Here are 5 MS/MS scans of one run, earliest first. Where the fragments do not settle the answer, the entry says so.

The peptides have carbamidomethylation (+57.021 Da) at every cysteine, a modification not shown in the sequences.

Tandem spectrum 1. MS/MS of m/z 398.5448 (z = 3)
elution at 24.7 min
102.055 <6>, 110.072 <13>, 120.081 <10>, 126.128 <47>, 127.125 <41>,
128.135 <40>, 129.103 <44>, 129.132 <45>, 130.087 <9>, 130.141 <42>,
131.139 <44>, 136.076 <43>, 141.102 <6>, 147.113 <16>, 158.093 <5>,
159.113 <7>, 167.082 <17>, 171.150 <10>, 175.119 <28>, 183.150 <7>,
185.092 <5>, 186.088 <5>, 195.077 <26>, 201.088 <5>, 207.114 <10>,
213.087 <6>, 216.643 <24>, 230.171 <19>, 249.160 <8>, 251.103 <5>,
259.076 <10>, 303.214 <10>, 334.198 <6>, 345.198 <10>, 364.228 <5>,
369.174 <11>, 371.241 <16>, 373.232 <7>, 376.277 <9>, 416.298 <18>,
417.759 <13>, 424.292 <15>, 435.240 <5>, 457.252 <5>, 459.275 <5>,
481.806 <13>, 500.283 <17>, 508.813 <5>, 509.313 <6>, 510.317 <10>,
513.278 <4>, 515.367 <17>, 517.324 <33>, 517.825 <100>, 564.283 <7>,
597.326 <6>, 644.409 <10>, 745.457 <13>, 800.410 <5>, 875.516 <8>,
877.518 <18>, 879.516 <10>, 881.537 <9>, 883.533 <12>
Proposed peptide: EM[Oxidation]ATTEVLKR
P(correct): 90%
Mods: oxidation on M2
Calculated mass: 1192.6122 Da
Explained intensity: 13%
Cleavages seen: 7 of 9
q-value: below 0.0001
Precursor neutral mass: 1192.613 Da
Stretches of unproven order: E1-M2, A3-T4
Identified fragments: {"102.055": "a1", "158.093": "y1-NH3", "175.119": "y1", "213.087": "b2-CH4SO", "259.076": "b2-H2O", "303.214": "y2", "364.228": "y6-H2O(2+)", "373.232": "y6(2+)", "416.298": "y3", "459.275": "y8(2+)", "515.367": "y4", "644.409": "y5", "745.457": "y6"}

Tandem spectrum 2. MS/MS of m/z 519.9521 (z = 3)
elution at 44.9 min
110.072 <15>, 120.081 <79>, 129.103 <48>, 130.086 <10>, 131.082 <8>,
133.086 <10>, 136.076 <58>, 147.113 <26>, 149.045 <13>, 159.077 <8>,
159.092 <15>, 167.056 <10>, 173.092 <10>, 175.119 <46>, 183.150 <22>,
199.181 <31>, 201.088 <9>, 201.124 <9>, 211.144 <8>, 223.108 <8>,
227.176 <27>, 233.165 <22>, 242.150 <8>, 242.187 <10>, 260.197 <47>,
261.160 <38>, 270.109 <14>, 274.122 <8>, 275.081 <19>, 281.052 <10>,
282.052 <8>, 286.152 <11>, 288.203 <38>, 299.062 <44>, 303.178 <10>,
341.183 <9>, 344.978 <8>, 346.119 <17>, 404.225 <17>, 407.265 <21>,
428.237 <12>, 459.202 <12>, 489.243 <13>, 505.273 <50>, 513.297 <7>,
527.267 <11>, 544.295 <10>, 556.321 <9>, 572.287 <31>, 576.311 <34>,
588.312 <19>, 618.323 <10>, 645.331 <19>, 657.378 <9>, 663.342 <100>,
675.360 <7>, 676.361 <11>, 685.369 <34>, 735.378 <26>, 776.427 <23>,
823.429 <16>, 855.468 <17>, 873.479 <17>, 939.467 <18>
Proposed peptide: LLLCGGAPLSATTQR
P(correct): 99%
Mods: only the fixed ones
Calculated mass: 1556.8345 Da
Explained intensity: 37%
Cleavages seen: 9 of 14
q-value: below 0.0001
Precursor neutral mass: 1556.834 Da
Stretches of unproven order: L3-A7
Identified fragments: {"175.119": "y1", "199.181": "a2", "227.176": "b2", "275.081": "internal-CGG", "286.152": "y2-NH3", "303.178": "y2", "346.119": "internal-CGGA", "404.225": "y3", "428.237": "y8-H2O(2+)", "505.273": "y4", "576.311": "y5", "645.331": "y6-H2O", "657.378": "a7", "663.342": "y6", "685.369": "b7", "776.427": "y7", "855.468": "y8-H2O", "873.479": "y8"}

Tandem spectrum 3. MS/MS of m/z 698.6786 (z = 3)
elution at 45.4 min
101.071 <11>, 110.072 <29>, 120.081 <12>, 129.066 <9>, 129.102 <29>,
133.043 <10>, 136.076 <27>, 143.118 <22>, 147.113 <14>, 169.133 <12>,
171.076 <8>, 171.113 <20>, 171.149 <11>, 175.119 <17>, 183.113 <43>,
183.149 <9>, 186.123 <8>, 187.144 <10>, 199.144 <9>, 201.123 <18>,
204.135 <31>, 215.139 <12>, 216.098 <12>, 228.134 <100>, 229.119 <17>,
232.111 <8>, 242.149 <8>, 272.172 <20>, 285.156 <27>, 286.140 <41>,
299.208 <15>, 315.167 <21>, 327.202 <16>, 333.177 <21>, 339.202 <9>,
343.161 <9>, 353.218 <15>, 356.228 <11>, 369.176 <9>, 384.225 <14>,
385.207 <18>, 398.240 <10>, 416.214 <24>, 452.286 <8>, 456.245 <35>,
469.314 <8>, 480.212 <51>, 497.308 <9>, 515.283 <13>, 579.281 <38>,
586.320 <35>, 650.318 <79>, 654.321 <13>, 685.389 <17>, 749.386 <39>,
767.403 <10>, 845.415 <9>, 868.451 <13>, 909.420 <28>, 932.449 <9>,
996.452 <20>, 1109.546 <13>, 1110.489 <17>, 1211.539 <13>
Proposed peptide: GAVVGIDLGTTNSCVAVM[Oxidation]EGK
P(correct): 99%
Mods: oxidation on M18
Calculated mass: 2093.0133 Da
Explained intensity: 70%
Cleavages seen: 16 of 20
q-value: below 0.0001
Precursor neutral mass: 2093.014 Da
Stretches of unproven order: G1-A2, D7-T10
Identified fragments: {"101.071": "a2", "129.066": "b2", "129.102": "y1-H2O", "133.043": "imm C(cam)", "143.118": "internal-AV-CO", "147.113": "y1", "171.113": "internal-AV", "171.149": "internal-VV-CO", "186.123": "y2-H2O", "199.144": "internal-VV", "201.123": "internal-ID-CO", "204.135": "y2", "216.098": "internal-TN", "228.134": "b3", "229.119": "internal-ID", "286.140": "internal-GID", "299.208": "a4", "315.167": "y3-H2O", "327.202": "b4", "333.177": "y3", "356.228": "a5", "384.225": "b5", "385.207": "internal-VGID", "416.214": "y4-CH4SO", "469.314": "a6", "480.212": "y4", "497.308": "b6", "515.283": "y5-CH4SO", "579.281": "y5", "586.320": "y6-CH4SO", "650.318": "y6", "685.389": "y7-CH4SO", "749.386": "y7", "845.415": "y8-CH4SO", "909.420": "y8", "932.449": "y9-CH4SO", "996.452": "y9", "1110.489": "y10", "1211.539": "y11"}

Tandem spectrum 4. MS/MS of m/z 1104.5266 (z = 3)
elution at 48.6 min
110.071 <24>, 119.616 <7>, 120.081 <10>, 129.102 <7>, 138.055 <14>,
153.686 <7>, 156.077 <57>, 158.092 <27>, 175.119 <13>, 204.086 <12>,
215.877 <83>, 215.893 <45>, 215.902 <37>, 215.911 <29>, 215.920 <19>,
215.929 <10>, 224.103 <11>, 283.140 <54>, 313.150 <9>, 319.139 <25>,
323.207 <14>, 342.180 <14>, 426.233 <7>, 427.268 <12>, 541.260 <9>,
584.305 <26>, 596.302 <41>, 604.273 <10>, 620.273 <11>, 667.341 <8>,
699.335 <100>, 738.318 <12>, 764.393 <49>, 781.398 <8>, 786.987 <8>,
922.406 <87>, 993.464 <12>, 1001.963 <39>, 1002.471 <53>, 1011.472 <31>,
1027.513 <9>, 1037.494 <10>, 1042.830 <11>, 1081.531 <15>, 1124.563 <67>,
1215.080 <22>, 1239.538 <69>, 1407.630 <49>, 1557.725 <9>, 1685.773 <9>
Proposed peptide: NAPPFLEDPSQLPPKDGTPAPGYPSYQQYH
P(correct): 90%
Mods: none
Calculated mass: 3310.5571 Da
Explained intensity: 58%
Cleavages seen: 10 of 29
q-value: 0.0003
Precursor neutral mass: 3310.558 Da
Stretches of unproven order: N1-A2, P4-L12, P13-T18, P19-A20, P21-Y23, P24-S25, Y26-Q27
Identified fragments: {"110.071": "imm H", "120.081": "imm F", "156.077": "y1", "158.092": "a2", "224.103": "y3(2+)", "283.140": "b3", "313.150": "internal-PSQ", "319.139": "y2", "323.207": "internal-PPK", "342.180": "internal-PPF", "426.233": "internal-PSQL", "584.305": "internal-PPFLE", "596.302": "internal-PPKDGT", "604.273": "internal-PSYQQ", "620.273": "y10(2+)", "699.335": "internal-PPFLED", "738.318": "y5", "922.406": "y7", "1001.963": "y18(2+)", "1002.471": "y18(2+) M+1", "1042.830": "y28(3+)", "1239.538": "y10", "1407.630": "y12"}

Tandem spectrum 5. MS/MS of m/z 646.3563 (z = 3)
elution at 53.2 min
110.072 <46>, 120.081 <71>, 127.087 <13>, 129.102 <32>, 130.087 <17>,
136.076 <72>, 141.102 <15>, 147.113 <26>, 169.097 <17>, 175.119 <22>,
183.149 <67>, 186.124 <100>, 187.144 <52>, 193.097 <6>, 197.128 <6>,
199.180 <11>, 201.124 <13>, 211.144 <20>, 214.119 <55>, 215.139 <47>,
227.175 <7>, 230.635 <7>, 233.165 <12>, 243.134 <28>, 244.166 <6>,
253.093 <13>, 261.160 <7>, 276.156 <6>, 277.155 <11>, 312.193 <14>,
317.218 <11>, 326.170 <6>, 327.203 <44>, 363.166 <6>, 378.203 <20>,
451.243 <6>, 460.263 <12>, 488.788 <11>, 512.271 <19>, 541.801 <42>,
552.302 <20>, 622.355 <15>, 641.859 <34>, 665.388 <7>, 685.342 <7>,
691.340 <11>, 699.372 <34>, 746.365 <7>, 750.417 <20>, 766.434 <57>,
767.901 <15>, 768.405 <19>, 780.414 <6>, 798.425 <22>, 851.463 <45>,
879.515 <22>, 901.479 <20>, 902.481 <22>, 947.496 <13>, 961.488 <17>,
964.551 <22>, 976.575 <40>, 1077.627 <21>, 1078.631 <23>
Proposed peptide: KHSQFIGYPITLYIEK
P(correct): 30%
Other candidates: KHSQFIGYPITLYLEK (confidence 30%); KHSQFLGYPITLYLEK (confidence 30%)
Leucine and isoleucine cannot be told apart here.
Precursor neutral mass: 1936.047 Da
Identified fragments for the leading candidate: {"110.072": "imm H", "120.081": "imm F", "129.102": "y1-H2O", "130.087": "y1-NH3", "136.076": "imm Y", "147.113": "y1", "276.156": "y2", "312.193": "internal-PIT", "363.166": "internal-SQF", "378.203": "internal-TLY", "488.788": "y8(2+)", "552.302": "y4", "665.388": "y5", "766.434": "y6", "780.414": "b7-H2O", "798.425": "b7", "879.515": "y7", "961.488": "b8", "976.575": "y8"}
Probably mixed in: NVLLTGATGFLGK [z=2] - b2 214.119, y3 317.218, b3 327.203, y6 622.355, y8 750.417, y9 851.463, y10 964.551, y11 1077.627

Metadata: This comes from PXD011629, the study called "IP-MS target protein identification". Conditions of this sample: material: SDS-PAGE gel band of immunoprecipitate; treatment: immunoprecipitation with monoclonal antibody; extract: antibody pull-down, in-gel digest. Proteolysis: trypsin. How were the ions fragmented? By HCD.